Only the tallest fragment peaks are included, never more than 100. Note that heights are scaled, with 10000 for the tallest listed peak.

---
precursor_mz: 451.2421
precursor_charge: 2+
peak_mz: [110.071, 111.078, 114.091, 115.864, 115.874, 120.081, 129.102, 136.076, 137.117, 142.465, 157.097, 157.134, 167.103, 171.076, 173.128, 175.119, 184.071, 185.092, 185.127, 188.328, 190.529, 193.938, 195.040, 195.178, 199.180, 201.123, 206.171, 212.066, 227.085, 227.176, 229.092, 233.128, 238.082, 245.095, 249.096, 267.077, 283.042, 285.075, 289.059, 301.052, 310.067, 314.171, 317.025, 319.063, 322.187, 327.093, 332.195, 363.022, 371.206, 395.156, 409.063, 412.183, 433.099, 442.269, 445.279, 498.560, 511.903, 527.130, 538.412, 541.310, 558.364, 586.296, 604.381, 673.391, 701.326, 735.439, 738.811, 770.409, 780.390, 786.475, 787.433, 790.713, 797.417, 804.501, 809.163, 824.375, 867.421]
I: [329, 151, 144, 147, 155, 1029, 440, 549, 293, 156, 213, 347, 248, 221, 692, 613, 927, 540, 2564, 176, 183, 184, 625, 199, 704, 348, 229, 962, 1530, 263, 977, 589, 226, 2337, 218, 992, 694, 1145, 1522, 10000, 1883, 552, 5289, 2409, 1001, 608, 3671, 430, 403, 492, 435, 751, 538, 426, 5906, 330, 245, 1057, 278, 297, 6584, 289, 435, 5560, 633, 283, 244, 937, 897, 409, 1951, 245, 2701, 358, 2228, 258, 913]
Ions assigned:
- Imm-F, 120.08
- y1, 185.13
- b2-NH3, 212.07
- b2, 229.09
- b3-NH3, 327.09
- y2, 332.20
- y3, 445.28
- y4, 558.36
- y5, 673.39
- y6-NH3, 770.41
- y6, 787.43
Top candidate: NNDLLFR(+10) - 0.99
PTMs: a heavy SILAC label on R7 | Chemical formula: C33[13C]6H62N8[15N]4O12 | Calculated mass: 900.4693 Da | Explained intensity: 36% | Bond coverage: 6 of 6 | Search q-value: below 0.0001 | Neutral mass: 900.470 Da | Residues whose order the peaks leave open: none

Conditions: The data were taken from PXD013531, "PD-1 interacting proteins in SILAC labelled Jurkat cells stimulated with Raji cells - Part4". Biological source: Homo sapiens. The sample: strain: Jurkat T cells with heavy-labelled Raji B cells; material: PD-1-OST affinity-purified complexes from cell lysate; extract: Strep-Tactin affinity purification. Protein cleavage by trypsin. Spectra were acquired on Orbitrap Fusion Lumos. Charge deconvolution was applied to those fragments whose charge was readable.